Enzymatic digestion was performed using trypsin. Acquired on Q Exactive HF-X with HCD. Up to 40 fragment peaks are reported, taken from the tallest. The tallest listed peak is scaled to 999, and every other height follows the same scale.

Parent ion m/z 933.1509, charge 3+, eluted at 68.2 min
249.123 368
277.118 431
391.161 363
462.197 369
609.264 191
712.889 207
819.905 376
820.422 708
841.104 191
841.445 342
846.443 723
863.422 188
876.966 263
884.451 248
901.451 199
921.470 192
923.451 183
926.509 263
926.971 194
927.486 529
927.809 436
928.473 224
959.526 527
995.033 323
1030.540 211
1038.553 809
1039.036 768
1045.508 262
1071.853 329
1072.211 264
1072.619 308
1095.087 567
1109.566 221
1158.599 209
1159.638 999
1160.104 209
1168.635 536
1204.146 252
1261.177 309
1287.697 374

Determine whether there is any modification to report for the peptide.
No, nothing to report.

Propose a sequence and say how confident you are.
FENAFLSHVISQHQSLLGNIRSDGK
Match confidence: almost certain
Could also be: none

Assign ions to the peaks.
249.123  a2
277.118  b2
391.161  b3
462.197  b4
609.264  b5
712.889  y13 2+
819.905  b14 2+
820.422  y15 2+
846.443  y8
863.422  b15 2+
876.966  y16 2+
926.509  y17 2+
927.486  precursor-NH3 3+
959.526  y9
995.033  y18 2+
1038.553  y19 2+
1045.508  b9
1072.619  y10
1095.087  y20 2+
1109.566  b20-H2O 2+
1158.599  b10
1159.638  y11
1160.104  y21-NH3 2+
1168.635  y21 2+
1204.146  y22 2+
1261.177  y23 2+
1287.697  y12

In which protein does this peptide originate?
ATP synthase F(1) complex subunit alpha, mitochondrial (Atp5f1a, Q03265), residues 507 to 531.